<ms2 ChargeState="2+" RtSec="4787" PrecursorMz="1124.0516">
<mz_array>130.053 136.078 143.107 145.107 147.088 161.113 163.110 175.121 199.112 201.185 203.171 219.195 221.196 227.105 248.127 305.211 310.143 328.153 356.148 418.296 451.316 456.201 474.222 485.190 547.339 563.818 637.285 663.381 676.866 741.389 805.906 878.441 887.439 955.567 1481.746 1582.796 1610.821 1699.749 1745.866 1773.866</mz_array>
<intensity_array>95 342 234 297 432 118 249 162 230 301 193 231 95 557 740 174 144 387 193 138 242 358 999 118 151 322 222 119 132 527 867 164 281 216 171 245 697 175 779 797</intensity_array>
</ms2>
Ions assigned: 474.222 y4, 805.906 b11(2+), 1773.866 b12, 248.127 y2, 1610.821 b11, 741.389 b10(2+), 328.153 int PET, 456.201 y4-H2O, 136.078 Imm-Y, 887.439 b12(2+), 637.285 y5, 955.567 b5, 356.148 int PEE, 305.211 intact tag, 1481.746 b10, 878.441 b12-H2O(2+), 310.143 int PET-H2O, 676.866 b9(2+), 485.190 int PEEE
Peptide matches:
* (itraq8)-RFYLAGNPEEEYPETQ, 80%
Precursor neutral mass: 2246.089 Da

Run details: The study covers Lupinus albus and Lupinus mutabilis. The study asks how sugar starvation and asparagine feeding change the proteome of lupin embryonic axes, with a focus on lipid breakdown, peroxisomes and autophagy. Embryonic axes of white lupin and Andean lupin were isolated from imbibed seeds and cultured for 96 h in the dark on Heller medium with or without 60 mM sucrose, each with or without 35 mM asparagine. Proteins were compared by multiplexed iTRAQ labelling in three independent experiments. The sample: material: embryonic axes; time: 96 h in vitro culture; medium: Heller medium. The protease used was trypsin. Instrument used: Q Exactive.